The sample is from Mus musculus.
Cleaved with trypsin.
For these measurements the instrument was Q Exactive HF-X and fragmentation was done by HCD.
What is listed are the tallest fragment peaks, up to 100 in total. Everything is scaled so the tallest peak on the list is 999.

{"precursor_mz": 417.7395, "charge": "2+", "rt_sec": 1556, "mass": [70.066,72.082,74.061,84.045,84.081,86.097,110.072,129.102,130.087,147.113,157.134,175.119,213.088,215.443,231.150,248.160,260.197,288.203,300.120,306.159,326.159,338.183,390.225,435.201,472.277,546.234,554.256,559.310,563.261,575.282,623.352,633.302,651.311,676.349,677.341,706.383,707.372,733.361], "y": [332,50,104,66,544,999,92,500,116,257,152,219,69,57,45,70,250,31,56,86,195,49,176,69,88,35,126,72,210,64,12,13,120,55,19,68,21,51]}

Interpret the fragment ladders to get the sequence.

A precursor at m/z 417.7395 with charge 2+ means a neutral mass of 833.464 Da.

The y ladder begins at 19.018 (water plus a proton) and is read from the C-terminus:
y1 147.113: +128.095 = K
y2 260.197: +113.084 = L/I
y4 472.277: +212.080 = a mass that would fit D + P
y5 559.310: +87.033 = S
y6 706.383: +147.073 = F
Last y ion to whole peptide (MH+): 128.09 = K

Result: KFS<212.080>LK, incomplete where a mass is shown. Mass does not tell L from I, so L stands for either.

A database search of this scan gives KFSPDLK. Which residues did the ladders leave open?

Gap 212.080 -> PD (212.080)
Calculated mass 833.465 Da; observed 833.464 Da.

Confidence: almost certain
Ion assignments:
70.066 immonium P
84.081 immonium K-NH3
86.097 immonium L/I
129.102 y1-H2O
130.087 y1-NH3
147.113 y1
213.088 int(PD)
260.197 y2
300.120 int(SPD)
472.277 y4
559.310 y5
575.282 b5
706.383 y6